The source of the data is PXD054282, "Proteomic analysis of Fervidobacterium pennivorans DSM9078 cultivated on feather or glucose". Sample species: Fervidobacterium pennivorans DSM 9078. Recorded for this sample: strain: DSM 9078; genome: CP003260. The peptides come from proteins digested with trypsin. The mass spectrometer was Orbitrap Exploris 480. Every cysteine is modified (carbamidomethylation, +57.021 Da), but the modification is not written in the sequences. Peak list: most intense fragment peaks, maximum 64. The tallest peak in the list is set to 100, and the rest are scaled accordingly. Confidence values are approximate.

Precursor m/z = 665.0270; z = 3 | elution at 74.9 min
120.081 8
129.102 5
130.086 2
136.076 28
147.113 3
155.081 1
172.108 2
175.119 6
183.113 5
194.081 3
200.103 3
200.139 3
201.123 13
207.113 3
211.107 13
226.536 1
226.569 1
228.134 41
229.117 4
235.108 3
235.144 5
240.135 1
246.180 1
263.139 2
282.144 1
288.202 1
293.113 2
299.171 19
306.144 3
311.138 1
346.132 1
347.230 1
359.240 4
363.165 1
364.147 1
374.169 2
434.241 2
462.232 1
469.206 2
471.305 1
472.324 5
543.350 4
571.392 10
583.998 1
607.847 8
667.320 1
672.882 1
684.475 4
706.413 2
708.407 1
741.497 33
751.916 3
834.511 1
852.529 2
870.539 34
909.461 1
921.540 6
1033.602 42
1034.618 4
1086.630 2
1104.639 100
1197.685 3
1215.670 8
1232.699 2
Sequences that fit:
- EVYVSAFYISKYPVTVK: 99%
Modified residues: none | Molecular formula: C97H145N19O26 | Calculated monoisotopic mass: 1992.0608 Da | Mass error: -0.8 ppm | From protein: PDZ domain-containing protein (Ferpe_0387, H9UAI4) | Order not fixed by the main ion series: E1-V2, Y3-V4, P13-V14
Peak annotations:
  120.081 immonium F
  129.102 y1-18
  130.086 y1-17
  136.076 immonium Y
  147.113 y1
  201.123 a2
  211.107 b2-18
  229.117 b2
  246.180 y2
  306.144 internal SAF
  347.230 y3
  374.169 b3-18
  469.206 internal SAFY
  543.350 y5
  672.882 y11^2+
  706.413 y6
  708.407 y12^2+
  751.916 y13^2+
  834.511 y7
  921.540 y8
  1034.618 y9
  1197.685 y10